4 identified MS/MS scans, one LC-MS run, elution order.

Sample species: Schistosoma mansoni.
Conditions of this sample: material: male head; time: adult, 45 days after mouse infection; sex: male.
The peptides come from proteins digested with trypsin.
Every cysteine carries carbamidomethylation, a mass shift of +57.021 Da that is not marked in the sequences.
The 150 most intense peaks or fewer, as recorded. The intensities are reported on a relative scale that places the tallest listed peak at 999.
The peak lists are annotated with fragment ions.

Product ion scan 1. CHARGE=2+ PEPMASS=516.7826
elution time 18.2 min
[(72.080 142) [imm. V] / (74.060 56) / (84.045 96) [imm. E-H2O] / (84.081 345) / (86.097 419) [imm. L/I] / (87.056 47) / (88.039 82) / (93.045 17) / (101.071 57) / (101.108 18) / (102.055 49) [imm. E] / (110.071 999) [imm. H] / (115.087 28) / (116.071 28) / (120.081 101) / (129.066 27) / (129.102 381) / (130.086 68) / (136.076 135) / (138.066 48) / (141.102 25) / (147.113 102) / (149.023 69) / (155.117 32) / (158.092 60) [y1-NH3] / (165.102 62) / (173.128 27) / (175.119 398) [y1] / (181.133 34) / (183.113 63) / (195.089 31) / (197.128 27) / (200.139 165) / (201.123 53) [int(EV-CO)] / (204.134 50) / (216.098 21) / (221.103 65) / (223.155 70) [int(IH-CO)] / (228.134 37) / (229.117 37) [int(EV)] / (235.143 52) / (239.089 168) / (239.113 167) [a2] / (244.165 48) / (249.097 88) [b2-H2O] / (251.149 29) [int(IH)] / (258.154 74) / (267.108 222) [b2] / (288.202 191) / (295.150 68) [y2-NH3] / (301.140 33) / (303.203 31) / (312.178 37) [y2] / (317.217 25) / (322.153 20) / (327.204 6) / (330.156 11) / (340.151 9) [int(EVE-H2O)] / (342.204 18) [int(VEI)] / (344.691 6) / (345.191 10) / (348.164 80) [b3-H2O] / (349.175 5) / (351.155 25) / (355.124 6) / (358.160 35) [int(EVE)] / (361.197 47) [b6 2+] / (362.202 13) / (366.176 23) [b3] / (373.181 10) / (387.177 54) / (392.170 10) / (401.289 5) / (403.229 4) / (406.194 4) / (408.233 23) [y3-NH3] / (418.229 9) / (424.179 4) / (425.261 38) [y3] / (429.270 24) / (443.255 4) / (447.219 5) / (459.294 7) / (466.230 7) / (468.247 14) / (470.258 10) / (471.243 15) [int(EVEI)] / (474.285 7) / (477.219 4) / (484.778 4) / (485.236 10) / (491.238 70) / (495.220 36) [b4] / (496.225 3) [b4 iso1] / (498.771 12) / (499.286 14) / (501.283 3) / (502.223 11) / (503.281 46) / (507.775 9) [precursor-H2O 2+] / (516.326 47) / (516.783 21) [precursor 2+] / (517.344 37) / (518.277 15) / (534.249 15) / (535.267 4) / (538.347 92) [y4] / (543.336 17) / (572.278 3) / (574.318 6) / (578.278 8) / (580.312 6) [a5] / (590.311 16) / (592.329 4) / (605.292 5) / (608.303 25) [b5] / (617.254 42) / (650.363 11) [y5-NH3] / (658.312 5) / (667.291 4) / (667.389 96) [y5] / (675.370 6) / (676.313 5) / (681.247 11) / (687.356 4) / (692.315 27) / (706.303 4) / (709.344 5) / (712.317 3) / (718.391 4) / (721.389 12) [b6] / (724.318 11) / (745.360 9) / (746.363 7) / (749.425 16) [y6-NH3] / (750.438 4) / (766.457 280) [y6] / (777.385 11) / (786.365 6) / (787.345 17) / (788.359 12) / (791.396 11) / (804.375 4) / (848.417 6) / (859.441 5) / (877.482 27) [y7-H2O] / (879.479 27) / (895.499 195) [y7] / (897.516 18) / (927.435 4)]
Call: HEVEIIHR
Confidence: 99%

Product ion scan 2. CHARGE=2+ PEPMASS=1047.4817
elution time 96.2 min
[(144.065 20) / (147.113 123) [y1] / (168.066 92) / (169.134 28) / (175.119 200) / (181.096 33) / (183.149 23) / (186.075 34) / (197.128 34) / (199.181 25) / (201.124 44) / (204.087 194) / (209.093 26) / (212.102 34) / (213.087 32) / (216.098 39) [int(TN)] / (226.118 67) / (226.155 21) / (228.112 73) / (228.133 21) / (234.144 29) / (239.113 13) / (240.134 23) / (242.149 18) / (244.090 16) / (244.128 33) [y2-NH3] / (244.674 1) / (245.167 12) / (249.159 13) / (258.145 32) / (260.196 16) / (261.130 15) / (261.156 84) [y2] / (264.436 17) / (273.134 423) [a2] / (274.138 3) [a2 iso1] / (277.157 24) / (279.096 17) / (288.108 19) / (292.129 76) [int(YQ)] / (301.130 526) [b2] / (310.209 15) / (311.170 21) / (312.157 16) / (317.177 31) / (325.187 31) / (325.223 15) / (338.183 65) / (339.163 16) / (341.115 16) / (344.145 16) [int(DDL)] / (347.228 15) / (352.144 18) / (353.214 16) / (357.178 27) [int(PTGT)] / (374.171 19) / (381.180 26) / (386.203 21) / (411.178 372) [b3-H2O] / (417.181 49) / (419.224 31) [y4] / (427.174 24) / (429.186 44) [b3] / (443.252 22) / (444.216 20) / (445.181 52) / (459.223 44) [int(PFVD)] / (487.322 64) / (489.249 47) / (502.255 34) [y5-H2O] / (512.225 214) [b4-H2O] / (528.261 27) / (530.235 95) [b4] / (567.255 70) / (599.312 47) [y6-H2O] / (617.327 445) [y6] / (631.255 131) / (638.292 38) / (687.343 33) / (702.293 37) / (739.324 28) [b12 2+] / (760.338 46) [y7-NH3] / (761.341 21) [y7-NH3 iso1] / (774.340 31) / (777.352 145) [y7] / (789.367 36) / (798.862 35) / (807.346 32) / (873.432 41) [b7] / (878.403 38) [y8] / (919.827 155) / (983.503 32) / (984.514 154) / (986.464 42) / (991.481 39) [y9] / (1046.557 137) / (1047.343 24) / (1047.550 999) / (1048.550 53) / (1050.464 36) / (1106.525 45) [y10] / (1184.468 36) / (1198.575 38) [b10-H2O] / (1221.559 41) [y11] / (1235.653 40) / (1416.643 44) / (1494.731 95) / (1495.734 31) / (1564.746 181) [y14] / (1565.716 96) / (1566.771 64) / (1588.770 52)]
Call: HYQTPFVDDLTCPTGTNK
Confidence: 99%

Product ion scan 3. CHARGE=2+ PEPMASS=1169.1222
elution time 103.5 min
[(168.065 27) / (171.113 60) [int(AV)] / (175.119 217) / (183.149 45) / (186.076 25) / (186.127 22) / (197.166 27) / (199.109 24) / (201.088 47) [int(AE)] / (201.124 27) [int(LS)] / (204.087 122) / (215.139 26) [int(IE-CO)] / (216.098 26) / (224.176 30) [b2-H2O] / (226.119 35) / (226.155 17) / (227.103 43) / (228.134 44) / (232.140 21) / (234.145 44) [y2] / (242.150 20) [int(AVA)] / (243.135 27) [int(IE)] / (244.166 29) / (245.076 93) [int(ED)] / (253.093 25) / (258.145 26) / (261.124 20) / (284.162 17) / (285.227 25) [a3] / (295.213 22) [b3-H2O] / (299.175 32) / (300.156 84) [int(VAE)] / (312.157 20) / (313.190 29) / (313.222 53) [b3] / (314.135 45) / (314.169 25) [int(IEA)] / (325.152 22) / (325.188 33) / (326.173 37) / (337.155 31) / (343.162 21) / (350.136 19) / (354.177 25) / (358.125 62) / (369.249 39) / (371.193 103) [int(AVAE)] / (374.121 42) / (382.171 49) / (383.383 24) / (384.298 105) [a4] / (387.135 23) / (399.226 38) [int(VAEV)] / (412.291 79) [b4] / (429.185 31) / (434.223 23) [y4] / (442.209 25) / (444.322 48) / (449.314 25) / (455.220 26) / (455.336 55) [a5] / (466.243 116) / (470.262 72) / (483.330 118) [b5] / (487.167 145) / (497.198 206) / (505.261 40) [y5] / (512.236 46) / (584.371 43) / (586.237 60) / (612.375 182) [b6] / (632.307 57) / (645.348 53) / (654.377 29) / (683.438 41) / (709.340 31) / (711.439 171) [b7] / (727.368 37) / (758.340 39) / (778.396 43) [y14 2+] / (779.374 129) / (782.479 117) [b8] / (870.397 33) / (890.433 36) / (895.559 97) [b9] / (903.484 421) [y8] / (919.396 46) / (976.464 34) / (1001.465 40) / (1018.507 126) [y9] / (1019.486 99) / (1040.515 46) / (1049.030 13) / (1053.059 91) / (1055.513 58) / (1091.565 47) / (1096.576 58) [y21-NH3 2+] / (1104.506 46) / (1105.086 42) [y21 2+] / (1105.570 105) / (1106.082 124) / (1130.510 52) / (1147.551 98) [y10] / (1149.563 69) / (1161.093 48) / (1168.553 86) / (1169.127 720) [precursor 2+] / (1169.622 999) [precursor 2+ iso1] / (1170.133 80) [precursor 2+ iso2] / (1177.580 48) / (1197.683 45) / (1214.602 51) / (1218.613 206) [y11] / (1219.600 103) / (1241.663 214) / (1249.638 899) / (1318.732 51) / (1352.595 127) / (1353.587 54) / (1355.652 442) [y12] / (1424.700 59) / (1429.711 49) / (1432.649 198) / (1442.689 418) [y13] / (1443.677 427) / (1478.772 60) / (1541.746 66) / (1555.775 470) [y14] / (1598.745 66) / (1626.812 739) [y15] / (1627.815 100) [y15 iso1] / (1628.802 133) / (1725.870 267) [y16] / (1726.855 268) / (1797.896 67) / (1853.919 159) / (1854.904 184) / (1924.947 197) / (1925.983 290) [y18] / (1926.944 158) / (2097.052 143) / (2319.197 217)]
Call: KLAVAEVALSHAEDRIEAAESK
Confidence: 99%

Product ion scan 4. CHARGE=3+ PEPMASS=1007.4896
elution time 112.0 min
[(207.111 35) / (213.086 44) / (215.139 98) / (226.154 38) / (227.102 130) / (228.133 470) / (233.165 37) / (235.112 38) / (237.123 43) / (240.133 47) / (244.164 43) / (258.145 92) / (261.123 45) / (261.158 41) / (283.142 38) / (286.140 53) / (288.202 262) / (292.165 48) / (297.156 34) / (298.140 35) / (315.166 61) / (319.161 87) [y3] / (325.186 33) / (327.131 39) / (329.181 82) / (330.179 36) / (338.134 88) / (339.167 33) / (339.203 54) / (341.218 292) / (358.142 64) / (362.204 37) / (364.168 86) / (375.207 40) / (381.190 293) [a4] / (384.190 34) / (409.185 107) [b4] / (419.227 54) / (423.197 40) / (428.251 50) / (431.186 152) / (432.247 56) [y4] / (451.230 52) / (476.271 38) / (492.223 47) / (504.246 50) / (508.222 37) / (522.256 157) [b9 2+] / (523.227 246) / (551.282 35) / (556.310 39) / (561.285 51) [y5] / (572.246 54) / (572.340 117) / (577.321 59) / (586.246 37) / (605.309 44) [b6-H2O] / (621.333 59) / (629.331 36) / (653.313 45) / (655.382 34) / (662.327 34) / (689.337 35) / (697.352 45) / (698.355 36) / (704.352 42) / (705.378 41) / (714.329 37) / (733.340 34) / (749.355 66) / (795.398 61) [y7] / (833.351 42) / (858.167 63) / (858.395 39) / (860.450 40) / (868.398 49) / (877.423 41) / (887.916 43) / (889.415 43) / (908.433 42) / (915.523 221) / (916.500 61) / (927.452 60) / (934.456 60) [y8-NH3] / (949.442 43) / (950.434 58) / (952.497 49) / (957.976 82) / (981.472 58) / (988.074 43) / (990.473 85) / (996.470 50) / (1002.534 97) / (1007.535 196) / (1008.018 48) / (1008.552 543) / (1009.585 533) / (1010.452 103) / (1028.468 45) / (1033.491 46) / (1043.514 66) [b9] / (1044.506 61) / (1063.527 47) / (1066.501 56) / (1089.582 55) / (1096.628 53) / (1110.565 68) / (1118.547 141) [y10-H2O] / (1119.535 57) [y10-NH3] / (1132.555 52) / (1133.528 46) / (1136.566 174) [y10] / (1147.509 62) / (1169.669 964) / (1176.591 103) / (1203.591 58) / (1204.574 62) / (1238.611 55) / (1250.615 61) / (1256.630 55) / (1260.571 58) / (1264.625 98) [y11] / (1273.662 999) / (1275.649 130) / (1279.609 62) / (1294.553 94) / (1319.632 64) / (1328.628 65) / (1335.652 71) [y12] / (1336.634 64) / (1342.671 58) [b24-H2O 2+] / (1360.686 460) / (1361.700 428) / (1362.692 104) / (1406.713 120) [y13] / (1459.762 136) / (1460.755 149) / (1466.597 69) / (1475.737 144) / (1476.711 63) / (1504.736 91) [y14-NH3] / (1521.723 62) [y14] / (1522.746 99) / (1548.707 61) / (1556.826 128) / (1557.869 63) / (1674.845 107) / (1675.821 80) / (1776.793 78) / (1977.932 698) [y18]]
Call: GFGFITYKEPEMVDAAQANRPHEIDGK
Confidence: 90%
Likely also present: NILSQVSPSSSPLQTETVK (2+), giving 228.133 -> b2; 341.218 -> b3; 428.251 -> b4; 476.271 -> y4; 556.310 -> b5; 705.378 -> y6; 1002.534 -> y9; 1273.662 -> y12; 1360.686 -> y13; 1459.762 -> y14; 1674.845 -> y16